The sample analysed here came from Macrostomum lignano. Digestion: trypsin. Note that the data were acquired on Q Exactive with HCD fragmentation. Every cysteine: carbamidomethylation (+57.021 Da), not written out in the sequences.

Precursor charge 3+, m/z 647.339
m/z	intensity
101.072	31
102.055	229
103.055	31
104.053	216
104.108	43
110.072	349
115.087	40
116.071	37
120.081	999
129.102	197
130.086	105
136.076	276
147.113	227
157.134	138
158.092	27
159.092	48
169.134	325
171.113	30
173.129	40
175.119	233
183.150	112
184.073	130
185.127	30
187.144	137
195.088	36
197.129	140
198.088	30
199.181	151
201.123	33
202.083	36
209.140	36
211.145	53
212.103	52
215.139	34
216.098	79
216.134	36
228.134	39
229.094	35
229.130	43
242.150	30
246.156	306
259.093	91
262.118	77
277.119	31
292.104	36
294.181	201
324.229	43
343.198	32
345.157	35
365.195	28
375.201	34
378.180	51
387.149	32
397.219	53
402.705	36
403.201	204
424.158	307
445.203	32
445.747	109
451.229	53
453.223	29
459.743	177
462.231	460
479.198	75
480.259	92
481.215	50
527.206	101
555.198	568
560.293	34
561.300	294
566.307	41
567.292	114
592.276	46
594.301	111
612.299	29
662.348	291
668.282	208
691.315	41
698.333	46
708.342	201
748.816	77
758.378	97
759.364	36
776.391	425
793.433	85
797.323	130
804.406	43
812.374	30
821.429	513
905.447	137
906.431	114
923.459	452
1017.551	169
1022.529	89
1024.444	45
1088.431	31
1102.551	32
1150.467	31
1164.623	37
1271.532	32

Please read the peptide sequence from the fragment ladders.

Precursor (3+) at m/z 647.339: neutral mass 1938.995 Da.

The y series is read from the C-terminus and starts from water plus a proton (19.018):
y1 175.119: +156.101 = R
y2 246.156: +71.037 = A
y3 375.201: +129.045 = E
y4 462.231: +87.030 = S
y5 561.300: +99.069 = V
y6 662.348: +101.048 = T
y7 776.391: +114.043 = N
y8 923.459: +147.068 = F
y9 1022.529: +99.070 = V
MH+ - last y ion: 917.47 = a gap of unknown composition

The b series is read from the N-terminus and starts from a proton (1.007):
b ion 481.215: +480.208 = a gap of unknown composition
b ion 594.301: +113.086 = L/I
b ion 708.342: +114.041 = N
b ion 821.429: +113.087 = L/I
b ion 1017.551: +196.122 = a gap that could be P + V
b ion 1164.623: +147.072 = F

Across the two ladders, b 821.429 to the complement of y 1022.529: 97.05 = P

Combined: [480.208]LNLPVFNTVSEAR. These steps give only the mass of each gap. Read L as L or I.

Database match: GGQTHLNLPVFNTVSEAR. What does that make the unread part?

- GGQTH: calculated 480.208, observed 480.208
Whole peptide: calculated 1938.991 Da, measured 1938.995.

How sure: very strong
Assigned peaks: 120.08 imm. F, 821.43 b8, 462.23 y4, 923.46 y8, 776.39 y7, 110.07 imm. H, 169.13 PV-CO internal, 246.16 y2, 561.30 y5, 662.35 y6, 175.12 y1, 102.06 imm. E, 708.34 b7, 459.74 b9(2+), 1017.55 b10, 197.13 PV internal, 905.45 y8-H2O, 906.43 y8-NH3, 183.15 LP-CO internal, 594.30 b6, 758.38 y7-H2O, 480.26 QTHL internal, 1022.53 y9, 793.43 a8, 216.10 NT internal, 262.12 FN internal, 211.15 LP internal, 451.23 b9-NH3(2+), 481.22 b5, 229.13 y2-NH3, 804.41 b8-NH3, 566.31 a6, 691.32 b7-NH3, 173.13 TV-CO internal, 228.13 LN internal, 1164.62 b11, 759.36 y7-NH3, 402.71 b8-NH3(2+), 375.20 y3, 560.29 y10(2+), 201.12 TV internal, 1102.55 y10-NH3, 445.20 y4-NH3, 101.07 imm. Q, 198.09 NT-H2O internal, 453.22 y8-H2O(2+), 365.20 HLN internal, 158.09 y1-NH3